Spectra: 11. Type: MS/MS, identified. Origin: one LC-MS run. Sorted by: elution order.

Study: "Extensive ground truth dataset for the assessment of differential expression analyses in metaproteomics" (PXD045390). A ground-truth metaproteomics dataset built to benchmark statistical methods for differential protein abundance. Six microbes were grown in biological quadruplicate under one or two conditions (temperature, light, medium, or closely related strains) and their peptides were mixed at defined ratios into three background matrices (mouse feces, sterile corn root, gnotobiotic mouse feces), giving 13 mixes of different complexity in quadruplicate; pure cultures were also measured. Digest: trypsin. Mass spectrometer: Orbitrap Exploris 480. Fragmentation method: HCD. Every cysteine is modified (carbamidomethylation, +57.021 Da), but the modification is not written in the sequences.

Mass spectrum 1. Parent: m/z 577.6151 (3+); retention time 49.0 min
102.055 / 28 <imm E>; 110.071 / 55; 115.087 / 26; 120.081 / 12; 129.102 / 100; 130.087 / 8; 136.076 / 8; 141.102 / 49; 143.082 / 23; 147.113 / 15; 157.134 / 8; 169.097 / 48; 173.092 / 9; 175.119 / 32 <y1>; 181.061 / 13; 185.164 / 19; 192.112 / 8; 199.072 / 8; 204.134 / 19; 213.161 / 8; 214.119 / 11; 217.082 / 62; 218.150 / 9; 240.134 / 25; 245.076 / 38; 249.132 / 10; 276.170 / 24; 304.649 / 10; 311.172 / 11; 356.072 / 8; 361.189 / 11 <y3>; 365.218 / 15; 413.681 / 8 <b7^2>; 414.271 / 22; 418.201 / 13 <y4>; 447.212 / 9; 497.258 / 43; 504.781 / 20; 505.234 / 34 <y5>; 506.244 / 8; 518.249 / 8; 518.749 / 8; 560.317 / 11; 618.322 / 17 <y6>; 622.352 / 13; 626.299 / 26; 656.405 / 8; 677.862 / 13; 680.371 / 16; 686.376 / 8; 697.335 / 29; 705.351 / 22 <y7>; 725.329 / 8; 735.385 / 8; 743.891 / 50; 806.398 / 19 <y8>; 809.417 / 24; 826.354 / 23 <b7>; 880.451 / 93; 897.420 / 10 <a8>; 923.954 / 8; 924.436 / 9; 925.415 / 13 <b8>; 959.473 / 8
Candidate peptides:
1) CPPRDAEVTSLSGGER: 90%
Formula: C69H115N23O27S
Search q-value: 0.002
Residues the ladder does not order: C1-E7, G14-E15

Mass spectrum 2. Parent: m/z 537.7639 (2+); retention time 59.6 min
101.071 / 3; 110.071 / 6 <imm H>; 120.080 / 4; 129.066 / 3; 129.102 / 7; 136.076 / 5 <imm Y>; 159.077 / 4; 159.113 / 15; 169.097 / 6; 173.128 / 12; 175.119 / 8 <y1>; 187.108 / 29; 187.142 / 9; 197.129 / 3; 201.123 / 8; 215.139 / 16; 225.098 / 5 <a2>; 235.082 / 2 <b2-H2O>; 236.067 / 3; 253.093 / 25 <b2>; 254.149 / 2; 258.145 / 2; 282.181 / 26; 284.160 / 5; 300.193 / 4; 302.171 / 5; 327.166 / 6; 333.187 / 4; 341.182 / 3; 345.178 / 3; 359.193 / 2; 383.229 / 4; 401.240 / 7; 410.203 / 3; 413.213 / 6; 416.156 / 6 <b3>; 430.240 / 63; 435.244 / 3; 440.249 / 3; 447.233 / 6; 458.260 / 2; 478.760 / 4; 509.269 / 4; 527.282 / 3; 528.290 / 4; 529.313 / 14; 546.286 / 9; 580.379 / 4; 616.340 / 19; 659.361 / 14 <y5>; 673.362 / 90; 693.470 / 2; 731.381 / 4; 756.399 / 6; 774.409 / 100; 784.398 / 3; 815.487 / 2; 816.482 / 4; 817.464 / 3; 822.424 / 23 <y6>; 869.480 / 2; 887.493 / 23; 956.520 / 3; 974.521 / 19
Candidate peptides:
1) DHYLNWAR: 90%
Formula: C49H67N15O13
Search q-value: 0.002
Residues the ladder does not order: D1-H2, L4-A7
Likely also present: VSLTGSVPTGR, charge 2, m/z 537.30; its peaks: 187.11 (b2), 300.19 (b3), 333.19 (y3), 401.24 (b4), 430.24 (y4), 458.26 (b5), 529.31 (y5), 616.34 (y6), 673.36 (y7), 774.41 (y8), 887.49 (y9), 974.52 (y10)

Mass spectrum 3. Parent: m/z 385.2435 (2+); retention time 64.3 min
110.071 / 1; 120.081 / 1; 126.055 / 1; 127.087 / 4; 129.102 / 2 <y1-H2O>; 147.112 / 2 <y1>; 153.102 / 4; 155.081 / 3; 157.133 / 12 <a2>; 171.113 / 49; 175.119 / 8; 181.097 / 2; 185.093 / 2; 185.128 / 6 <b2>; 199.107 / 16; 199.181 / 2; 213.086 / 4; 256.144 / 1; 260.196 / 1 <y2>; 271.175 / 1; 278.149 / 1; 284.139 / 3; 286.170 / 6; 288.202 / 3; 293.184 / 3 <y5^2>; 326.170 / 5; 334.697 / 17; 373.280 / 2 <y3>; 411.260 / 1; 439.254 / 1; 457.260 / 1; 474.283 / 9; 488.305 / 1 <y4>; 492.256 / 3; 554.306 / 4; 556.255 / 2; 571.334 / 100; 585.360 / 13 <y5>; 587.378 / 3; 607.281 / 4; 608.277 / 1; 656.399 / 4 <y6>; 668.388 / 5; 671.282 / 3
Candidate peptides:
1) IAPDLLK: 85%
Formula: C36H64N8O10
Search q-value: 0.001
Residues the ladder does not order: none

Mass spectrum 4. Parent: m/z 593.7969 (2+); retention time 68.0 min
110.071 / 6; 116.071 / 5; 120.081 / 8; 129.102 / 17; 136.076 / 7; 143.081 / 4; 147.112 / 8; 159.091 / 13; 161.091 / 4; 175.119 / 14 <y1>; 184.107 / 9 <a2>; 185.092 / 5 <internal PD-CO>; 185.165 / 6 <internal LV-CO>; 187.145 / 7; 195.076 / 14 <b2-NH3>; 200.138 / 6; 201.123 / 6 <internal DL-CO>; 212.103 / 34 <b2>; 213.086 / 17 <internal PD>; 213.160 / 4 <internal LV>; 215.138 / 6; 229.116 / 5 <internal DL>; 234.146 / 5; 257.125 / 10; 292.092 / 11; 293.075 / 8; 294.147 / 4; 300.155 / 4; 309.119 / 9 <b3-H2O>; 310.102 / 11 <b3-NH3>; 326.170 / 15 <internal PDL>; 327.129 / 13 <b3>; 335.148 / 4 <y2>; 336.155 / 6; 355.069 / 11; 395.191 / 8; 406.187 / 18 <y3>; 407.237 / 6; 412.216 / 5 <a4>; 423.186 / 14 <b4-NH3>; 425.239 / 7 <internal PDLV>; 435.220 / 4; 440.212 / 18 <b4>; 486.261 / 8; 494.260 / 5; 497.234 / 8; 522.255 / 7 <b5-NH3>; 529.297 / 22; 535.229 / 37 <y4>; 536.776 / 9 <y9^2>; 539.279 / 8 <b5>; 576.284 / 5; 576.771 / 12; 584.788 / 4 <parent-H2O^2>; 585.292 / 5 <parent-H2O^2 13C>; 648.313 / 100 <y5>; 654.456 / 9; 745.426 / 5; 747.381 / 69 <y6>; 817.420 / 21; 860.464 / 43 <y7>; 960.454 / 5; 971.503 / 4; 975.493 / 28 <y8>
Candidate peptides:
1) NPDLVIEACR: 99%
Formula: C49H83N15O17S
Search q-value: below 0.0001
Residues the ladder does not order: none

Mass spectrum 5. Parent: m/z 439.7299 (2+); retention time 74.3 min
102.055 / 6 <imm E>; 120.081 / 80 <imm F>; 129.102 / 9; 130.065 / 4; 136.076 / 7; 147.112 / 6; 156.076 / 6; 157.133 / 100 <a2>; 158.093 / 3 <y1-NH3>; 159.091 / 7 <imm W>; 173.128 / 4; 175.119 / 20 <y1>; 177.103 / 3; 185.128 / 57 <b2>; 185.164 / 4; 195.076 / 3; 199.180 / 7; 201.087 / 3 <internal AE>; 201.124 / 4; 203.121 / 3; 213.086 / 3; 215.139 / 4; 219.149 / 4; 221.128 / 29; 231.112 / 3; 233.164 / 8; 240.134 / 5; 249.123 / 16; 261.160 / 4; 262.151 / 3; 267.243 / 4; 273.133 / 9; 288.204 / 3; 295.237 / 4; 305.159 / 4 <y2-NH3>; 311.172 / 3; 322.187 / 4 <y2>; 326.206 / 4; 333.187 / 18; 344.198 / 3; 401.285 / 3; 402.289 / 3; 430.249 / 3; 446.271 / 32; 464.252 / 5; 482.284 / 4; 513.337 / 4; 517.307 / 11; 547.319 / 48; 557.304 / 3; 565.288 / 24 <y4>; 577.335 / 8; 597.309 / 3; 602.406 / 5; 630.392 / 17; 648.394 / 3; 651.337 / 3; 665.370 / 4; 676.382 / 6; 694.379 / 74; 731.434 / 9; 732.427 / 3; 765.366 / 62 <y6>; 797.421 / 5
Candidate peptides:
1) IAEGWFR: 95%
Formula: C42H59N11O10
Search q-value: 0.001
Residues the ladder does not order: G4-W5

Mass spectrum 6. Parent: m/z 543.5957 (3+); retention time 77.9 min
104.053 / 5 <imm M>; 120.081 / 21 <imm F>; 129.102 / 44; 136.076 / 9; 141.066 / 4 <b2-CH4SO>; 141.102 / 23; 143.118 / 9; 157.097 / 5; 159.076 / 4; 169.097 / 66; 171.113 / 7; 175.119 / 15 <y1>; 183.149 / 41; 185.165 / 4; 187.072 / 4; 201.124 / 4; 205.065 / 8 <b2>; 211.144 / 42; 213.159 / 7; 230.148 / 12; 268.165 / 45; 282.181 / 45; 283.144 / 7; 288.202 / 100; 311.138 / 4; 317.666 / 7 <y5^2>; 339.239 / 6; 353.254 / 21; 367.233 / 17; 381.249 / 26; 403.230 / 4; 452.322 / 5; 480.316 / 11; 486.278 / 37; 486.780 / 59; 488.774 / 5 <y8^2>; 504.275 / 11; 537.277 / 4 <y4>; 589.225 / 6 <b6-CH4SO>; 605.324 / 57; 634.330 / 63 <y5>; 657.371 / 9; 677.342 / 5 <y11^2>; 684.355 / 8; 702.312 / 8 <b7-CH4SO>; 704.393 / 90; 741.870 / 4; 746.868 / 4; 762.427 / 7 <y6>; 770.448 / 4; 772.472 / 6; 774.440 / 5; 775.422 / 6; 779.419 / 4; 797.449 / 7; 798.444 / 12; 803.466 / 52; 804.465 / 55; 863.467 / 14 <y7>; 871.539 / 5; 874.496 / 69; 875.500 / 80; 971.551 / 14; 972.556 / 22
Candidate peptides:
1) M(ox)GADDFITKPFSQR: 90%
Formula: C71H109N19O23S
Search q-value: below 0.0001
Residues the ladder does not order: M1-G2, D4-F6, F11-Q13
Likely also present: LPAVVTTDLR, charge 2, m/z 542.82; its peaks: 211.14 (b2), 282.18 (b3), 288.20 (y2), 381.25 (b4), 403.23 (y3), 480.32 (b5), 504.28 (y4), 605.32 (y5), 704.39 (y6), 803.47 (y7), 874.50 (y8), 971.55 (y9)

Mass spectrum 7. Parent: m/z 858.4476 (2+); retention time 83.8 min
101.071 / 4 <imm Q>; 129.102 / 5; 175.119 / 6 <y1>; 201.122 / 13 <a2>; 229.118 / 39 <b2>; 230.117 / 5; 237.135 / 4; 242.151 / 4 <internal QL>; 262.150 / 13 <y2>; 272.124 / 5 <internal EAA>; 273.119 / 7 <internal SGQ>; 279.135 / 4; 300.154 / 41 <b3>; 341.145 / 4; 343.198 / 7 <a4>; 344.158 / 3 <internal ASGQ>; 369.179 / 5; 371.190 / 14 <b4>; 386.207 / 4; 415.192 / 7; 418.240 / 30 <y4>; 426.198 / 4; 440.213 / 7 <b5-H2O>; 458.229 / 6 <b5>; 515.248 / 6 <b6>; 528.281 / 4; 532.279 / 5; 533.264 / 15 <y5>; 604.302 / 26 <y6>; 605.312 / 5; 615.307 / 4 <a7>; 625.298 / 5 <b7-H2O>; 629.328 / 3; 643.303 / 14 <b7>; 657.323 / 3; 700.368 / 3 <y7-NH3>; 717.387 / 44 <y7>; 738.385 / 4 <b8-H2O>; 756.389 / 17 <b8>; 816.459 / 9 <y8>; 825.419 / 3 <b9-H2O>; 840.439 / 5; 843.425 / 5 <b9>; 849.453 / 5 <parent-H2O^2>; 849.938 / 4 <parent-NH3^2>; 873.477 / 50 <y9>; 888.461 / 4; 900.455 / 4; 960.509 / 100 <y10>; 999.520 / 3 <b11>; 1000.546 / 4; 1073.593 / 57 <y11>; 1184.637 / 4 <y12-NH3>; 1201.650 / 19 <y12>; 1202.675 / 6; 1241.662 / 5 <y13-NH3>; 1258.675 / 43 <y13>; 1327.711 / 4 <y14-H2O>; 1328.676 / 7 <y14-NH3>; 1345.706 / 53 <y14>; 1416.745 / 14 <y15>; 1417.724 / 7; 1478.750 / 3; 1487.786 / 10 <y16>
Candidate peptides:
1) VEAASGQLSGVLADGVSR: 99%
Formula: C71H122N22O27
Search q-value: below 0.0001
Residues the ladder does not order: V1-E2, G15-V16

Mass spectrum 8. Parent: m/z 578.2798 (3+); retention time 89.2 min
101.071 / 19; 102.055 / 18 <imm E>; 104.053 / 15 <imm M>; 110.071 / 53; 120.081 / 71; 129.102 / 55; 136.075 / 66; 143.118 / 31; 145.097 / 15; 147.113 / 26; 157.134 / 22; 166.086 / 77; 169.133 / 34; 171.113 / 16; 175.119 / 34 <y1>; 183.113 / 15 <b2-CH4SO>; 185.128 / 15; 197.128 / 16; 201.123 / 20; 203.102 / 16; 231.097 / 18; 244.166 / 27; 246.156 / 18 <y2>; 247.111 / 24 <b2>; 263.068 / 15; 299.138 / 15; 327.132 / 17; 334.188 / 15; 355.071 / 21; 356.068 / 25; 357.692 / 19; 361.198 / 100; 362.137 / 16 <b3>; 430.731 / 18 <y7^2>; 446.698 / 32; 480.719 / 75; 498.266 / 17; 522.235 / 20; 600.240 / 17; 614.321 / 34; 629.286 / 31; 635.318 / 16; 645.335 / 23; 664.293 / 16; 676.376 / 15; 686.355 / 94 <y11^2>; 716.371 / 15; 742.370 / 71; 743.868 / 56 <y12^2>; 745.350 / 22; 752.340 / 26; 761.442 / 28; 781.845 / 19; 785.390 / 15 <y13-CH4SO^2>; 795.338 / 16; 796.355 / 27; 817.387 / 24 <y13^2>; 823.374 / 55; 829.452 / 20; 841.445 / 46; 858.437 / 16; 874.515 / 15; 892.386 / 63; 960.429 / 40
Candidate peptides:
1) VM(ox)DPIWDSLREEAR: 90%
Formula: C74H117N21O25S
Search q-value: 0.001
Residues the ladder does not order: P4-D7, S8-E12
Likely also present: DLERDIVPMMQEEK, charge 3, m/z 578.28; its peaks: 147.11 (y1), 629.29 (b5), 664.29 (y5), 742.37 (b6), 795.34 (y6), 841.45 (b7), 892.39 (y7)

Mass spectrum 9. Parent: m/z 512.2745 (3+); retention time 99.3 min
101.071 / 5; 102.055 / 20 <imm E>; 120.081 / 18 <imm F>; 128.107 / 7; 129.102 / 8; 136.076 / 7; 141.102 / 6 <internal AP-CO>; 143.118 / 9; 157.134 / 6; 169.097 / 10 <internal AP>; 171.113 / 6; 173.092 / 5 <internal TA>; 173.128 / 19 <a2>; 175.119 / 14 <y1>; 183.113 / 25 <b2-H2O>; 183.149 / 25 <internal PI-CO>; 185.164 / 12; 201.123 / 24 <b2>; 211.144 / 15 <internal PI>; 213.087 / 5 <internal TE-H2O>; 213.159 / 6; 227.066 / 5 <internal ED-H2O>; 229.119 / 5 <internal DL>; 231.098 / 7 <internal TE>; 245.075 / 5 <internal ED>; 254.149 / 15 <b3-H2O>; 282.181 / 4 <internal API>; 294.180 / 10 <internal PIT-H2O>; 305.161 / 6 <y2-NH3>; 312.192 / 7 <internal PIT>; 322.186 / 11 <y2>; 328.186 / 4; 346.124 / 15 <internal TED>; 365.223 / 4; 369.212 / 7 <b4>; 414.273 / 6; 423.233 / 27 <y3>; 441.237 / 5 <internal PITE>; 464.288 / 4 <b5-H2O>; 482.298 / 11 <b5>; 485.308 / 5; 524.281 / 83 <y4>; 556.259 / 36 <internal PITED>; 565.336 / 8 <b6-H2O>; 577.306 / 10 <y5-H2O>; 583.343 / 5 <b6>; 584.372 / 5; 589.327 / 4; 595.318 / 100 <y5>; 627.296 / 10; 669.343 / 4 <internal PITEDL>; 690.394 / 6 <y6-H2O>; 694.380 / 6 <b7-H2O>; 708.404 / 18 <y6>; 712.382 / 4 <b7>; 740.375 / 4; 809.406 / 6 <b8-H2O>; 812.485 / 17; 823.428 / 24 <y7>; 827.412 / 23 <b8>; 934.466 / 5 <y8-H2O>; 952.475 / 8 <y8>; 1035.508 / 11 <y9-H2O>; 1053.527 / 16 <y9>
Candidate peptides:
1) VTAPITEDLATTFR: 99%
Formula: C68H111N17O23
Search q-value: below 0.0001
Residues the ladder does not order: V1-T2, A3-P4

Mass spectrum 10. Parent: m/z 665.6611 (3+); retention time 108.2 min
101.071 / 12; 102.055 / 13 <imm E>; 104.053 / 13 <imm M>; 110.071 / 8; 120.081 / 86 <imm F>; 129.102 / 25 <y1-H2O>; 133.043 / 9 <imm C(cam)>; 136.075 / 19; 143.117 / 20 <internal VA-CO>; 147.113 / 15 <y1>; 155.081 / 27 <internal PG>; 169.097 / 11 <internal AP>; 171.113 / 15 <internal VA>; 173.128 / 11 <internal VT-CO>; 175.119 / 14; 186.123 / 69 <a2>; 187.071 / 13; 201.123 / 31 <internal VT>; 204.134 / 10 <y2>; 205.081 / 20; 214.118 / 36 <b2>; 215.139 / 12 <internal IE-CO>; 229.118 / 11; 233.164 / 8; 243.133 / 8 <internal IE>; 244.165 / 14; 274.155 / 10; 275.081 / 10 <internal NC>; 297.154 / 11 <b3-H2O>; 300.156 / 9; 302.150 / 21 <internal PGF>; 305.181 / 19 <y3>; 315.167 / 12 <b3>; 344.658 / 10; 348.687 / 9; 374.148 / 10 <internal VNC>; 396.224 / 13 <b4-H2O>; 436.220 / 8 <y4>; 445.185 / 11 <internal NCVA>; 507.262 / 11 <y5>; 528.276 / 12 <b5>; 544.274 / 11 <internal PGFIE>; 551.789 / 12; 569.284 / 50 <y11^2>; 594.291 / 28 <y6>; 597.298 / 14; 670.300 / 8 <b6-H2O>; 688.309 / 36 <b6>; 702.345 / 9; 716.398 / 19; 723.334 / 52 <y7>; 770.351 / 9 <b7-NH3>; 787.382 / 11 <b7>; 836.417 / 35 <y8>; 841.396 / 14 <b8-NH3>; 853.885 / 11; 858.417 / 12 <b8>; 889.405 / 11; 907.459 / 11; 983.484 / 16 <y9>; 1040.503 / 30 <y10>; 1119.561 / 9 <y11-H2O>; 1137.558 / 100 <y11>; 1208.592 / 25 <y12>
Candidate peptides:
1) NVTVNCVAPGFIESAMTGK: 99%
Formula: C85H139N23O28S2
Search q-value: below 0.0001
Residues the ladder does not order: N1-V2, V4-N5

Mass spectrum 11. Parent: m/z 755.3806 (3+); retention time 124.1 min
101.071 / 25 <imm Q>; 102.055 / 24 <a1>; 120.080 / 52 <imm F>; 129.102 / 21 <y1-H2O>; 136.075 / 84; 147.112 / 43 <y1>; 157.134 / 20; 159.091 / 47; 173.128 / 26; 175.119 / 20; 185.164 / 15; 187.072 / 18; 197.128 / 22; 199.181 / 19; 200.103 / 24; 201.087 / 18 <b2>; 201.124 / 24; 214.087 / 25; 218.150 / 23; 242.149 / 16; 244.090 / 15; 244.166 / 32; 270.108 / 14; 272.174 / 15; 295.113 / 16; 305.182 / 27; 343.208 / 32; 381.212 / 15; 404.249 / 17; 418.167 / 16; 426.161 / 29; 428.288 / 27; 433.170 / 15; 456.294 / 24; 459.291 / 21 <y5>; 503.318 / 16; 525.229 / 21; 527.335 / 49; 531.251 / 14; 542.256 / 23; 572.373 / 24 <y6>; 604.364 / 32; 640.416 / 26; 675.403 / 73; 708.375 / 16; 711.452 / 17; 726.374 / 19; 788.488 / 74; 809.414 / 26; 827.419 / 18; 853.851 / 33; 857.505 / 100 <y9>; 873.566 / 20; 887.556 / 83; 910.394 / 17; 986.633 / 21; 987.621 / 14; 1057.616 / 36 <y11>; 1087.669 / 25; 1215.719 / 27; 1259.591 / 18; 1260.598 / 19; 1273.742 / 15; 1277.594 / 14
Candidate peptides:
1) EAVAQFGSSDSGASLGDILGAALK: 90%
Formula: C97H158N26O36
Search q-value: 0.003
Residues the ladder does not order: E1-A2, V3-A13, S14-L15, G16-I18, G20-L23
Likely also present: QADGAVLATYGETVVLATVVSAK, charge 3, m/z 755.08; its peaks: 200.10 (b2), 218.15 (y2), 305.18 (y3), 404.25 (y4), 503.32 (y5), 542.26 (b6), 604.36 (y6), 675.40 (y7), 726.37 (b8), 788.49 (y8), 827.42 (b9), 887.56 (y9), 1087.67 (y11), 1277.59 (b13)